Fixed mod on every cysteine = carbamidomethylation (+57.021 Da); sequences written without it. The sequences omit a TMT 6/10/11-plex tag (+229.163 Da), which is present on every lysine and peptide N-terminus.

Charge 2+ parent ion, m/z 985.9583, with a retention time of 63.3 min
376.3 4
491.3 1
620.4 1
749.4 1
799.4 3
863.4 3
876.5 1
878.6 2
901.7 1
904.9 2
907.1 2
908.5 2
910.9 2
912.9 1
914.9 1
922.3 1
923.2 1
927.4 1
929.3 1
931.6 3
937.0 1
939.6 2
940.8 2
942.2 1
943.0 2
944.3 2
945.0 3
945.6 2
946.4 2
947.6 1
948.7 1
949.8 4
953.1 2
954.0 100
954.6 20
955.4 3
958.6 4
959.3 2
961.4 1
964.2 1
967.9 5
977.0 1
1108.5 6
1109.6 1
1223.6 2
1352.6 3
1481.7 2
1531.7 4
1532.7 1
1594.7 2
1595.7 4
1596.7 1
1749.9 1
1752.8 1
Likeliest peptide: M(ox)IEEDTEEEEDK
ID confidence: high, 90%
Error: -3.0 ppm; Species: Mus musculus; Precursor neutral mass: 1969.902 Da; Order not fixed by the main ion series: M1-E3, E4-D5, T6-E7
Matched peaks: y1+ = 376.3, y2+ = 491.3, y3+ = 620.4, y4+ = 749.4, y5+ = 878.6, y7+ = 1108.5, y9+ = 1352.6, b5+ = 863.4, b11+ = 1595.7, y7+ iso1 = 1109.6, b11+ iso1 = 1596.7

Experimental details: Sample organism: Mus musculus. Enzyme used for proteolysis: trypsin. Tandem mass spectra were obtained on Orbitrap Fusion Lumos by means of CID fragmentation. Fragments were measured at unit resolution, so match them within 0.5 m/z.